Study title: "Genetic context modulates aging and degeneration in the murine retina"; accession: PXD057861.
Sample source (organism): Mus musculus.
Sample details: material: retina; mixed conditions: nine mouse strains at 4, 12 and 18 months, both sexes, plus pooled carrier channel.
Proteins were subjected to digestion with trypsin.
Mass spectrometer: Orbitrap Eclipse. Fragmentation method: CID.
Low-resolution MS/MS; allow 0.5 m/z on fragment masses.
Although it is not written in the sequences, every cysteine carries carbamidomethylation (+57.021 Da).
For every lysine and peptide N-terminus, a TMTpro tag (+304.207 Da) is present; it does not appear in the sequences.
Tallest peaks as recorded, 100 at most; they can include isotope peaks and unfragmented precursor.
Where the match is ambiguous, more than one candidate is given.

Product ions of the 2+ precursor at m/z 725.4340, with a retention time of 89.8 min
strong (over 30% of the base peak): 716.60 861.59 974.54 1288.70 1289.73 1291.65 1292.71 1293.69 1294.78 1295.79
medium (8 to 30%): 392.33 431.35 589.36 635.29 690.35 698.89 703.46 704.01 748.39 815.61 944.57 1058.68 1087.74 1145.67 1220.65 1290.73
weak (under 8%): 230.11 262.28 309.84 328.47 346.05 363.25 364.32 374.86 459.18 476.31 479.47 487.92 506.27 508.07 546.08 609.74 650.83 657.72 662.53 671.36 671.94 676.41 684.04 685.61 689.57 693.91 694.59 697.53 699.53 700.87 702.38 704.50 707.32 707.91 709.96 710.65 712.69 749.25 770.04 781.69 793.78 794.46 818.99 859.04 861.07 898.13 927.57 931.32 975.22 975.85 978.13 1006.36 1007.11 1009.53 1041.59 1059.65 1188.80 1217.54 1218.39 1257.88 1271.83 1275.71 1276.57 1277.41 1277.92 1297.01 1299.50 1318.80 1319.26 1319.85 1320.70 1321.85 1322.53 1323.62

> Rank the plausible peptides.
SNELLLLTSR, probability 99%

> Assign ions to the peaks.
716.60 precursor-H2O++, 861.59 b5, 974.54 b6, 815.61 y7, 1087.74 b7, 1058.68 y9, 635.29 b3, 748.39 b4, 944.57 y8, 392.33 b1, 589.36 y5, 1188.80 b8, 363.25 y3, 476.31 y4, 506.27 b2, 1275.71 b9, 1059.65 y9 M+1, 927.57 y8-NH3, 749.25 b4 M+1, 262.28 y2, 1257.88 b9-H2O